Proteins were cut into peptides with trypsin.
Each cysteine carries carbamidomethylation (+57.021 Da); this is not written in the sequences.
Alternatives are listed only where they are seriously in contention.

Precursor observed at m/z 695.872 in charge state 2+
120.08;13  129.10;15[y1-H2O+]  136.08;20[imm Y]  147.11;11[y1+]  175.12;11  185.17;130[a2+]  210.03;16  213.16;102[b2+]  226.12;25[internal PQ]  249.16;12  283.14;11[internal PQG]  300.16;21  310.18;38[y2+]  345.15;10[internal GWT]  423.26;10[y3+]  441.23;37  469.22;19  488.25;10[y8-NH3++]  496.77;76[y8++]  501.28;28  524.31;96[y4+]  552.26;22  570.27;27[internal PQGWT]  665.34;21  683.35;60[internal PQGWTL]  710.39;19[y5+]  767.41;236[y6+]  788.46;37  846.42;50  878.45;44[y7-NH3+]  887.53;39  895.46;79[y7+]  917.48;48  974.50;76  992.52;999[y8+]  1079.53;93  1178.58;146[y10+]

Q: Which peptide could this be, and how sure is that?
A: VLADPQGWTLYK
Estimated confidence: secure

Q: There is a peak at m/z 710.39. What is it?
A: The signal at m/z 710.39 is annotated y5+: the last 5 residues (WTLYK), charge 1+.

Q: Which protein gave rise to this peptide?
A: p97 protein (BN1205_055600, B9QIN9, Toxoplasma gondii), residues 219 to 230.

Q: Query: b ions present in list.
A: b2.